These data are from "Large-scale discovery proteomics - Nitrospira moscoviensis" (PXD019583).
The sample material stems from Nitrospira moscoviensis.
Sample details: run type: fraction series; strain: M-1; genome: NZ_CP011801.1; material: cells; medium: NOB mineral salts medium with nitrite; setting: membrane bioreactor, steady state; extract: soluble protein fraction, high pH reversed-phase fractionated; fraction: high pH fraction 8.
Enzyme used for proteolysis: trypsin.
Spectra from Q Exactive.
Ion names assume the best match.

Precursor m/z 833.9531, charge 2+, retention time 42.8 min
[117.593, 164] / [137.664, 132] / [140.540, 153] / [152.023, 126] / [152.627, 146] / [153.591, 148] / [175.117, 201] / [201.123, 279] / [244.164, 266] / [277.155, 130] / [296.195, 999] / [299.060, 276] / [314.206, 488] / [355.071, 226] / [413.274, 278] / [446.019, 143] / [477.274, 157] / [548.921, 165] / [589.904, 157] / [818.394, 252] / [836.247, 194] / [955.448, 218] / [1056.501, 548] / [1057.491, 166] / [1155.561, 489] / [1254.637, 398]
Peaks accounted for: 175.117 y1 +R, 818.394 y7, 955.448 y8 +H, 1056.501 y9 +T, 1155.561 y10 +V, 1254.637 y11 +V, 201.123 b2 +VT, 314.206 b3 +I, 413.274 b4 +V, 296.195 b3-H2O
Possible peptides: {"VTIVVVTHNMQQAAR": "99%"}
PTMs: none | Calculated monoisotopic mass: 1665.8985 Da | Matched intensity: 60% | Bonds covered: 8 of 14 | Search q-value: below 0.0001 | From protein: Phosphate ABC transporter, ATP-binding protein (pstB, A0A0K2GJH2) | Residues: 207-221 | Observed mass: 1665.892 Da | Residues the ladder does not order: V1-T2, N9-A14